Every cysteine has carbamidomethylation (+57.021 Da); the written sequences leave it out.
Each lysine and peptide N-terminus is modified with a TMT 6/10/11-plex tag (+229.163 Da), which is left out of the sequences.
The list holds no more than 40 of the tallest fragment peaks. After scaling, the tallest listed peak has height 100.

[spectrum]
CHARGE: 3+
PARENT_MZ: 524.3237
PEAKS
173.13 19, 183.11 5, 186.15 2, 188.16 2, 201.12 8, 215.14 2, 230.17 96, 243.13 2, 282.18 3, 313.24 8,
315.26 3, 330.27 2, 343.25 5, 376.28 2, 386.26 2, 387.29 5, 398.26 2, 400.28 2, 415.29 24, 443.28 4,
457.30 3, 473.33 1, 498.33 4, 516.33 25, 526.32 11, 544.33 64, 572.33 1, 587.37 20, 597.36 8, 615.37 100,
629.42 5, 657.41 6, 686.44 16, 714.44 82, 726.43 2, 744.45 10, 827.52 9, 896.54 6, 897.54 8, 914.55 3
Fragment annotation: cleaved tag 230.17 | b3 544.33 | a3 516.33 | b3-H2O 526.32 | b4 657.41 | y6-H2O 896.54 | a4 629.42 | y6 914.55 | b2-H2O 398.26 | y1 376.28 | y2 473.33
Call: VSQLEAQLPK
Reliability: 90%
Other contenders: -
Intensity explained: 38% | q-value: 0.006 | Species: Homo sapiens | Neutral mass: 1569.949 Da

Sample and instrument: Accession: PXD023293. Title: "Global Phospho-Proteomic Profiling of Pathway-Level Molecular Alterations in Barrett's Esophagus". The sample derives from Homo sapiens. Experimental condition: material: esophageal biopsy; multiplexed: Barrett's esophagus, paired adjacent normal and non-Barrett's control biopsies. The proteins underwent trypsin digestion. Source instrument: Q Exactive HF-X. Multiply charged fragments may be listed at their singly charged m/z, since the data were charge-deconvoluted.